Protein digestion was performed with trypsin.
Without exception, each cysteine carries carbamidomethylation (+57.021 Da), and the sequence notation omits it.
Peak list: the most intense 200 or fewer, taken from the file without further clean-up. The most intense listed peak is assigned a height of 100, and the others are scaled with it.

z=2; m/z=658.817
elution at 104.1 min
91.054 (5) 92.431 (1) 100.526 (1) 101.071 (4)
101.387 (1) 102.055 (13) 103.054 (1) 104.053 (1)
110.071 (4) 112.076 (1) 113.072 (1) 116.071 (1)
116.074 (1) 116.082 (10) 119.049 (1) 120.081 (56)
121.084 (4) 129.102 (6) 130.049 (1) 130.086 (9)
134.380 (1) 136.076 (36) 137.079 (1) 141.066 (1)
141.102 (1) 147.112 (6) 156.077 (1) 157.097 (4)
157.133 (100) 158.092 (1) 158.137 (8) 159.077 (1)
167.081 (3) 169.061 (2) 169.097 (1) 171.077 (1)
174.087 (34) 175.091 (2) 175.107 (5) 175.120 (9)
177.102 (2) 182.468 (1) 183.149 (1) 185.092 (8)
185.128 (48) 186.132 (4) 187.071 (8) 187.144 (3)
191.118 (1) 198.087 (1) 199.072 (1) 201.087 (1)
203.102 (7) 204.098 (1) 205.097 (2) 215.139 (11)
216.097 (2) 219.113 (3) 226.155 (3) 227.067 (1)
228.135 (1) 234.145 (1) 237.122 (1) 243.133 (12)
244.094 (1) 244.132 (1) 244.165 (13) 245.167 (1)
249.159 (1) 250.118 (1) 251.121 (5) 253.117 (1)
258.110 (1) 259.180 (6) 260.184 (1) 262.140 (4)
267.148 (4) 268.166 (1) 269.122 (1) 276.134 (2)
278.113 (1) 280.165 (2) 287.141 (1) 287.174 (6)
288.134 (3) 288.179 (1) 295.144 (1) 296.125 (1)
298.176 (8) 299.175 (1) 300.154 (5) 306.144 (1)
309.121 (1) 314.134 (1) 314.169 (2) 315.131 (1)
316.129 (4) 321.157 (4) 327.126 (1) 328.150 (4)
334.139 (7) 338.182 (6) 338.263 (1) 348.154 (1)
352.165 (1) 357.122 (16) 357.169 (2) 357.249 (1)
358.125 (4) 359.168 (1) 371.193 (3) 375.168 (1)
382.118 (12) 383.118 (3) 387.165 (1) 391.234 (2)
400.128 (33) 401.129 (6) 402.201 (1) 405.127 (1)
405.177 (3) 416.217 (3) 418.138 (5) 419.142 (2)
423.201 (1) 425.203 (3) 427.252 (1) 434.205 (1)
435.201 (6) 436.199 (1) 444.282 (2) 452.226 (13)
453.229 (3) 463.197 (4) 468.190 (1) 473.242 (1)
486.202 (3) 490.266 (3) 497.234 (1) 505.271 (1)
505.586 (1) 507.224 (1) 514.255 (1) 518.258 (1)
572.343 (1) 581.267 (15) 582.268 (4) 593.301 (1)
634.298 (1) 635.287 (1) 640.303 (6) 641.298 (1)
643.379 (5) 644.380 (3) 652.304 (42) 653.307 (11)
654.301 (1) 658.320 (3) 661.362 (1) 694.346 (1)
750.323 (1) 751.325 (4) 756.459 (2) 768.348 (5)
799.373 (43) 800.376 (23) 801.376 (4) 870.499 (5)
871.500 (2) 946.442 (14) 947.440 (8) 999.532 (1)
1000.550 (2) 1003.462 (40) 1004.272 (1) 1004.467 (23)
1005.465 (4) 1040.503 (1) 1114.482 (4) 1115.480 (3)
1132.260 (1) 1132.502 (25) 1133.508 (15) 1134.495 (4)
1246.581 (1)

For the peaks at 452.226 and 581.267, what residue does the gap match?
The step is 129.041; glutamate (E) has residue mass 129.043 and matches it.

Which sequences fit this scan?
1. ALEGFFAENYR: 99%

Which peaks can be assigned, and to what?
imm. E 102.055
imm. F 120.081
imm. F M+1 121.084
imm. Y 136.076
imm. Y M+1 137.079
a(2) 157.133
y(1)-NH3 158.092
a(2) M+1 158.137
internal EG-CO 159.077
internal EG-H2O 169.061
y(1) 175.120
internal GF-CO 177.102
b(2) 185.128
b(2) M+1 186.132
internal EG 187.071
internal FA-CO 191.118
internal AE 201.087
internal GF 205.097
internal LE-CO 215.139
internal EN-CO 216.097
internal FA 219.113
internal LE 243.133
internal EN 244.094
internal LE M+1 244.132
internal NY-CO 250.118
internal FF-CO 267.148
internal NY 278.113
internal FF 295.144
internal LEG 300.154
b(3) 314.169
internal AEN 315.131
internal EGF-H2O 316.129
y(2)-NH3 321.157
internal EGF 334.139
y(2) 338.182
internal FAE 348.154
internal GFF 352.165
b(4) 371.193
internal GFFA 423.201
y(3)-NH3 435.201
y(3)-NH3 M+1 436.199
y(3) 452.226
y(3) M+1 453.229
a(5) 490.266
b(5) 518.258
y(4) 581.267
y(4) M+1 582.268
y(5)-H2O 634.298
y(5) 652.304
y(5) M+1 653.307
y(5) M+2 654.301
y(6) 799.373
y(6) M+1 800.376
y(6) M+2 801.376
y(7) 946.442
y(7) M+1 947.440
y(8) 1003.462
y(8) M+1 1004.467
y(8) M+2 1005.465
y(9) 1132.502
y(9) M+1 1133.508
y(9) M+2 1134.495

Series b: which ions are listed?
b2, b3, b4 and b5.

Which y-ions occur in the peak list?
y1, y2, y3, y4, y5, y6, y7, y8 and y9.